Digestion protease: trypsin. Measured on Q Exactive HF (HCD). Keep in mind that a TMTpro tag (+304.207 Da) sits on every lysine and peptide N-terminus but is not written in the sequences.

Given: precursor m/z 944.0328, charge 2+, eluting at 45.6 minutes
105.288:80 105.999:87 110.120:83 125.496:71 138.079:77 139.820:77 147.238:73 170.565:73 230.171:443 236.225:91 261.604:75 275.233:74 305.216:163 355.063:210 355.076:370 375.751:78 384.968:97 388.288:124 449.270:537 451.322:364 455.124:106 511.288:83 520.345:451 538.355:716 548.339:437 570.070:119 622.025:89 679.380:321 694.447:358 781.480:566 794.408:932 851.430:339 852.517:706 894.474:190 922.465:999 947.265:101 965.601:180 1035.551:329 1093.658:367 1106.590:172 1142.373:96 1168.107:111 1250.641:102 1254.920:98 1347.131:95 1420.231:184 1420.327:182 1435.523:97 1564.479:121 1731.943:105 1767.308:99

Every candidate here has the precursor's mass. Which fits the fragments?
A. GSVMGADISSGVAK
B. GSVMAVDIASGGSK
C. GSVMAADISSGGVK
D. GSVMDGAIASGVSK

Result: D, GSVMDGAIASGVSK.

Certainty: almost certain
Assignments:
305.216,cleaved tag
449.270,b2
451.322,y1
520.345,a3
538.355,y2
548.339,b3
679.380,b4
694.447,y4
781.480,y5
794.408,b5
851.430,b6
852.517,y6
894.474,a7
922.465,b7
965.601,y7
1035.551,b8
1093.658,y9
1106.590,b9
1250.641,b11